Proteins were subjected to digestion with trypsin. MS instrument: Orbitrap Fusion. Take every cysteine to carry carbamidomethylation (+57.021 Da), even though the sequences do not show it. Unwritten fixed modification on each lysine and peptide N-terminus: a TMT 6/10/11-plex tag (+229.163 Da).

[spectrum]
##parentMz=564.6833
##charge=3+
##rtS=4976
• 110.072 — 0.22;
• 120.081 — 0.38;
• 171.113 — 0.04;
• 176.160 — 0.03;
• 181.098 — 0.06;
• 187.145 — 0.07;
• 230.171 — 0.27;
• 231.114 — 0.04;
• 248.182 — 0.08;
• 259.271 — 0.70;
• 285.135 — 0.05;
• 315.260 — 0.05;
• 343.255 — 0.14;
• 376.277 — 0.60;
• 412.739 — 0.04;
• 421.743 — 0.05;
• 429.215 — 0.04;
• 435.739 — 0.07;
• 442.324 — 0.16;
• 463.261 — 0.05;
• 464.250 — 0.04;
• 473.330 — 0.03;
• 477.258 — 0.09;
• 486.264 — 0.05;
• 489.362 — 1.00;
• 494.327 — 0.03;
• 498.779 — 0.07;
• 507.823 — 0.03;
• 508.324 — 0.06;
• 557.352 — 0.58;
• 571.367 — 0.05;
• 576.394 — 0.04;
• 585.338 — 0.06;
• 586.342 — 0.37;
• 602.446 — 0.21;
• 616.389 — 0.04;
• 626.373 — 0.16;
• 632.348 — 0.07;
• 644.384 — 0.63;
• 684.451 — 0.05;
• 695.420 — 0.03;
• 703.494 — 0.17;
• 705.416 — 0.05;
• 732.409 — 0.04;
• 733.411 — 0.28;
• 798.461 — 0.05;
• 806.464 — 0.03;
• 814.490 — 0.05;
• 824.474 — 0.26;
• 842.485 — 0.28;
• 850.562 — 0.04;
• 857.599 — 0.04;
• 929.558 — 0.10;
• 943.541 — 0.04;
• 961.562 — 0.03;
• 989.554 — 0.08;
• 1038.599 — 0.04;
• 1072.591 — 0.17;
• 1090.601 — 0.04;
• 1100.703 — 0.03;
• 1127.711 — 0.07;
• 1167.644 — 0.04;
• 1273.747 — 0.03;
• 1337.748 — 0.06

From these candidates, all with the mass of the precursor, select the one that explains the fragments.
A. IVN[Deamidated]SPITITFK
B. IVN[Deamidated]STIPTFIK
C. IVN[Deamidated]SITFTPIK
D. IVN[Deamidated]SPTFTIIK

IVN[Deamidated]SPTFTIIK, choice D.

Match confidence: near certain, 99%
Peak annotations: imm F = 120.081; cleaved tag = 230.171; a1 = 315.260; b1 = 343.255; y1 = 376.277; b2 = 442.324; y2 = 489.362; b3 = 557.352; y3 = 602.446; a4 = 616.389; b4-H2O = 626.373; b4 = 644.384; y4 = 703.494; a6 = 814.490; b6-H2O = 824.474; b6 = 842.485; y5 = 850.562; a7 = 961.562; b7 = 989.554; b8-H2O = 1072.591; b8 = 1090.601